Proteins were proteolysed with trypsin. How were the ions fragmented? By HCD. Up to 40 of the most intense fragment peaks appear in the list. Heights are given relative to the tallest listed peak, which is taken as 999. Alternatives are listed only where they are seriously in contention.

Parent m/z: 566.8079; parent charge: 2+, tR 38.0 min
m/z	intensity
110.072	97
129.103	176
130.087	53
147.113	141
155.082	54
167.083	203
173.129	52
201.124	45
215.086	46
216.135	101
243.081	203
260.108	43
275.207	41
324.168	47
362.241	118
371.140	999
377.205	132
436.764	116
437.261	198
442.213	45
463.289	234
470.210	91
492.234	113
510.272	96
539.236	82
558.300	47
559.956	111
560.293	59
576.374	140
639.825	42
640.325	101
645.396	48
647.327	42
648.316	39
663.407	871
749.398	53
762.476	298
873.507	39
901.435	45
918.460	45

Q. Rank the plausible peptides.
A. (-17.03)-QMQVSLTSKK, 0.99

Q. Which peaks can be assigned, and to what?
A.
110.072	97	?
129.103	176	y(1)-18
130.087	53	y(1)-17
147.113	141	y(1)
155.082	54	?
167.083	203	?
173.129	52	int. SL-28
201.124	45	int. SL
215.086	46	a(2)
216.135	101	int. SK
243.081	203	b(2)
260.108	43	int. MQ
275.207	41	y(2)
324.168	47	?
362.241	118	y(3)
371.140	999	b(3)
377.205	132	?
436.764	116	y(8)-18(2+)
437.261	198	y(8)-17(2+)
442.213	45	a(4)
463.289	234	y(4)
470.210	91	b(4)
492.234	113	?
510.272	96	?
539.236	82	b(5)-18
558.300	47	parent-17(2+)
559.956	111	?
560.293	59	?
576.374	140	y(5)
639.825	42	?
640.325	101	?
645.396	48	y(6)-18
647.327	42	?
648.316	39	?
663.407	871	y(6)
749.398	53	?
762.476	298	y(7)
873.507	39	y(8)-17
901.435	45	?
918.460	45	?

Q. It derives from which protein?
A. Proteinase-activated receptor 2 (F2RL1, P55085), residues 369 to 378.

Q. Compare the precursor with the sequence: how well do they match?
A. The expected m/z is 566.8052, making the error +4.8 ppm.

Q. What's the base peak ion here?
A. m/z 371.140 corresponds to b(3), i.e. the first 3 residues (QMQ), charge 1+.